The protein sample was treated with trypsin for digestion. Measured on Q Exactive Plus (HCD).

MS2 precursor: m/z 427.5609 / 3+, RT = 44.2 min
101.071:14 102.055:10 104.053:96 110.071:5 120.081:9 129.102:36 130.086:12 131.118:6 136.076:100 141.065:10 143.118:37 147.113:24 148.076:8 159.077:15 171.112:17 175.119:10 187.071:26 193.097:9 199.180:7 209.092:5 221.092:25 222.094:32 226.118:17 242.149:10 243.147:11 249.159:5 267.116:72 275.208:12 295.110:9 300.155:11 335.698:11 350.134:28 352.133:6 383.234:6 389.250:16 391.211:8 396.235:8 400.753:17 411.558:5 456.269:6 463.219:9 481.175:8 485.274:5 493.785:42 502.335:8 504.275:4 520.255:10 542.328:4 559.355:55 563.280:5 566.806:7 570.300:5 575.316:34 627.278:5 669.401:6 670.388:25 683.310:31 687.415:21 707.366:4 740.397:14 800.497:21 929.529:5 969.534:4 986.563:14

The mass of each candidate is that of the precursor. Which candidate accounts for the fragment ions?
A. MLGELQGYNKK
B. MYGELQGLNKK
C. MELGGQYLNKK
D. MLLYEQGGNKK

It is B, MYGELQGLNKK. b and y ions with a match: 4 for A, 14 for B, 5 for C and 4 for D.

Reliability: confident
What each peak is: 147.113 is y1, 275.208 is y2, 389.250 is y3, 502.335 is y4, 559.355 is y5, 687.415 is y6, 800.497 is y7, 400.753 is y7++, 986.563 is y9, 493.785 is y9++, 575.316 is y10++, 295.110 is b2, 352.133 is b3, 481.175 is b4, 129.102 is y1-H2O, 130.086 is y1-NH3, 542.328 is y5-NH3, 670.388 is y6-NH3, 335.698 is y6-NH3++, 456.269 is y8-H2O++, 969.534 is y9-NH3, 485.274 is y9-NH3++, 566.806 is y10-NH3++, 267.116 is a2, 143.118 is internal GL-CO, 159.077 is internal GE-CO, 171.112 is internal GL, 187.071 is internal GE, 193.097 is internal YG-CO, 221.092 is internal YG, 242.149 is internal LQ, 243.147 is internal NK, 300.155 is internal GEL, 350.134 is internal YGE, 463.219 is internal YGEL, 101.071 is immonium Q, 102.055 is immonium E, 104.053 is immonium M, 136.076 is immonium Y